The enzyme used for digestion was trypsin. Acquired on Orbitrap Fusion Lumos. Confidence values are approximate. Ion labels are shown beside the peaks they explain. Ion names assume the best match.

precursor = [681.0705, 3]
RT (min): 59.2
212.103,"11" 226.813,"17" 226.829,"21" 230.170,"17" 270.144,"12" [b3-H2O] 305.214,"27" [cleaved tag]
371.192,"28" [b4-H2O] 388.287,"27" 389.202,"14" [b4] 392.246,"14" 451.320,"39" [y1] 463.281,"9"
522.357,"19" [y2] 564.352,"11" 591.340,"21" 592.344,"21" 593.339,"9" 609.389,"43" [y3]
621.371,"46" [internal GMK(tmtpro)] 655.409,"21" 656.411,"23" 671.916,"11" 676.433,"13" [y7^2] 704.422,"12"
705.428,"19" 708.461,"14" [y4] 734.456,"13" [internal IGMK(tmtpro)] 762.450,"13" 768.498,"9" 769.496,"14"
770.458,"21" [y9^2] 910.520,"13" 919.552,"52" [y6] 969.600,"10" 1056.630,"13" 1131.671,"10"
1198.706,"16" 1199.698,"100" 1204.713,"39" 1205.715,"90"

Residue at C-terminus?
K (lysine).

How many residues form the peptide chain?
14 residues in total.

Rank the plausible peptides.
SSLTIGMK(tmtpro)PNVSAK(tmtpro)
How sure: confident
Runners-up: n/a

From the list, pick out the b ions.
b4.

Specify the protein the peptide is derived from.
Large ribosomal subunit protein uL6 (rplF, Q6MJ27), residues 32 to 45.

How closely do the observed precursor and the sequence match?
Error in ppm: -0.1 (calculated m/z 681.0706).

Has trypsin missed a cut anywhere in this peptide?
Missed sites: 0.